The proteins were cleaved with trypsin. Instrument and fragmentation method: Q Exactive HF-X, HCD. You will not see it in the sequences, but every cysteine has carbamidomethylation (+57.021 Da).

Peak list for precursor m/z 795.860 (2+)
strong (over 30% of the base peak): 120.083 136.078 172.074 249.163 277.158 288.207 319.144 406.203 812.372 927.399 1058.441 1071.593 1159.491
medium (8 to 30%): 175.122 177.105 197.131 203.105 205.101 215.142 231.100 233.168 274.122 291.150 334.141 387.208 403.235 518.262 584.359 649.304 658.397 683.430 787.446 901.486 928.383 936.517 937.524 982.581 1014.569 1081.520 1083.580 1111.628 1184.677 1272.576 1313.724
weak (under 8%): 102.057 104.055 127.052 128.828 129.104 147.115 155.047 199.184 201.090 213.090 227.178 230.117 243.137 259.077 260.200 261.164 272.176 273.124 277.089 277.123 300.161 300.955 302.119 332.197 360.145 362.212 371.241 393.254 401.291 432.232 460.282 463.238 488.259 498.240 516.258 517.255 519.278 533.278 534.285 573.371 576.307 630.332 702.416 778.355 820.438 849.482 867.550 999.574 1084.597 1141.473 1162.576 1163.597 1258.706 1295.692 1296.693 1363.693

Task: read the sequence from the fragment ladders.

From precursor m/z 795.860 and charge 2+, the neutral mass comes to 1589.705 Da.

y series (read from the C-terminus; start 19.018, water plus a proton):
y1 175.122: +156.104 = R
y2 288.207: +113.085 = L/I
y3 403.235: +115.028 = D
y4 518.262: +115.027 = D
y5 649.304: +131.042 = M
y6 812.372: +163.068 = Y
y7 927.399: +115.027 = D
y8 1058.441: +131.042 = M
y9 1159.491: +101.050 = T
y10 1272.576: +113.085 = L/I
What remains between the final y ion and the whole peptide (MH+)? 318.14 = a gap that this step does not resolve

b series from the N-terminal end, starting value H+ (1.007):
b2 172.074: +171.067 = maybe G + N; order not shown
b3 319.144: +147.070 = F
b4 432.232: +113.088 = L/I
b5 533.278: +101.046 = T

That gives <171.067>FLTMDYMDDLR; these steps do not settle the rest. Leu and Ile weigh the same, so both are written L.

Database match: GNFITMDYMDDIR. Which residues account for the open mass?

- GN: calculated 171.064, observed 171.067
The peptide's calculated mass is 1589.685 Da.

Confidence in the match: very high, 99%
Assigned peaks:
y1: 175.12
y2: 288.21
y3: 403.24
y4: 518.26
y5: 649.30
y6: 812.37
y7: 927.40
y8: 1058.44
y9: 1159.49
y10: 1272.58
b2: 172.07
b3: 319.14
b4: 432.23
b5: 533.28
y9-H2O: 1141.47
b2-NH3: 155.05
b3-NH3: 302.12
a3: 291.15
internal IT-H2O: 197.13
internal IT: 215.14
internal FI-CO: 233.17
internal FI: 261.16
internal FIT: 362.21
imm(M): 104.06
imm(F): 120.08
imm(Y): 136.08
Likely interfering peptide: YIEIGLNEGAELIR (2+), giving b2 277.16, y3 401.29, b3 406.20, b5 576.31, y6 658.40, y7 787.45, y8 901.49, y9 1014.57, y10 1071.59, y11 1184.68, y12 1313.72